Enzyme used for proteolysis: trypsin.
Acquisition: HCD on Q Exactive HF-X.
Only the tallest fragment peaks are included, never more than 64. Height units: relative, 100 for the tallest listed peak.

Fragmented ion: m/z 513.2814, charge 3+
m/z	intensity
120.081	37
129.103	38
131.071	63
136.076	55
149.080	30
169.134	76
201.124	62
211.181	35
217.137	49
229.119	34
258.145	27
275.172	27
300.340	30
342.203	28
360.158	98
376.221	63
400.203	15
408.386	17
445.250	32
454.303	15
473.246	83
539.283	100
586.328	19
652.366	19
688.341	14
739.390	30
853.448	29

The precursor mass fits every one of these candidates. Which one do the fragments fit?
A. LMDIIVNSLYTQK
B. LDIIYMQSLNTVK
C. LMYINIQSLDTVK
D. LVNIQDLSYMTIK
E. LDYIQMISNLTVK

The peptide is LMDIIVNSLYTQK (A). b and y ions matched to peaks: 9 for A, 2 for B, 0 for C, 0 for D and 1 for E.

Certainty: 99%
Fragment annotation: y1-H2O 129.103; immonium Y 136.076; internal SL 201.124; a2 217.137; internal DI 229.119; y2-NH3 258.145; y2 275.172; internal DII 342.203; b3 360.158; y3 376.221; a4 445.250; b4 473.246; y4 539.283; b5 586.328; y5 652.366; y6 739.390; y7 853.448